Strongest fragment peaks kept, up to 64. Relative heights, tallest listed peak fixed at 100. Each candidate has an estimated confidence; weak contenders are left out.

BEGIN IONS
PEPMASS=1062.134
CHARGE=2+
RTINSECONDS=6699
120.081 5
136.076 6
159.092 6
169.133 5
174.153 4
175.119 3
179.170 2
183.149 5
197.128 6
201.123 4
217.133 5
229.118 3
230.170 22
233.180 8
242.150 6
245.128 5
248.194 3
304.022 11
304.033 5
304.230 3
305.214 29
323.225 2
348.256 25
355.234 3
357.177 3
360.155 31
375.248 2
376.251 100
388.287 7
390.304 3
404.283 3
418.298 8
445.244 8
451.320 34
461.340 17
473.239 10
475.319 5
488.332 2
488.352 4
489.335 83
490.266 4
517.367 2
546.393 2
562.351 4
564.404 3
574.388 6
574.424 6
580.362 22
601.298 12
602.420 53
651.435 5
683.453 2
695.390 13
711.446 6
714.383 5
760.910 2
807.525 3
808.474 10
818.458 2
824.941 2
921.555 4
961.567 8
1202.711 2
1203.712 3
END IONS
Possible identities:
#1 [TMTpro]-AILPFDIQIIDEK[TMTpro]: secure, 99%
Elemental formula: C87[13C]14H165N17[15N]4O27 | Theoretical neutral mass: 2122.2535 Da | Matched intensity: 74% | Bond coverage: 9 of 12 | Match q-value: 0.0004 | Source protein: medium-chain acyl-CoA ligase (Acsm1, A0A0G2K125) | Observed mass: 2122.253 Da
Explained peaks:
| m/z | ion |
|---|---|
| 120.081 | imm. F |
| 201.123 | internal DI-CO |
| 217.133 | internal PF-CO |
| 229.118 | internal DI |
| 242.150 | internal IQ |
| 245.128 | internal PF |
| 305.214 | tag ion |
| 348.256 | a1 |
| 355.234 | internal IQI |
| 357.177 | internal DIQ |
| 360.155 | internal PFD |
| 376.251 | b1 |
| 451.320 | y1 |
| 461.340 | a2 |
| 473.239 | internal LPFD |
| 489.335 | b2 |
| 562.351 | y2-H2O |
| 574.424 | a3 |
| 580.362 | y2 |
| 601.298 | internal PFDIQ |
| 602.420 | b3 |
| 695.390 | y3 |
| 714.383 | internal PFDIQI |
| 808.474 | y4 |
| 921.555 | y5 |
| 961.567 | b6 |
| 1202.711 | b8 |
| 1203.712 | b8 M+1 |

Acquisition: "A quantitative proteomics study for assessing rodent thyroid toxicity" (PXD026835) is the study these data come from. The sample derives from Rattus norvegicus. Sample details: strain: Wistar (RjHan:WI), male; material: liver; fraction: 1. The digesting enzyme was trypsin. Spectra were recorded on Q Exactive HF using HCD fragmentation.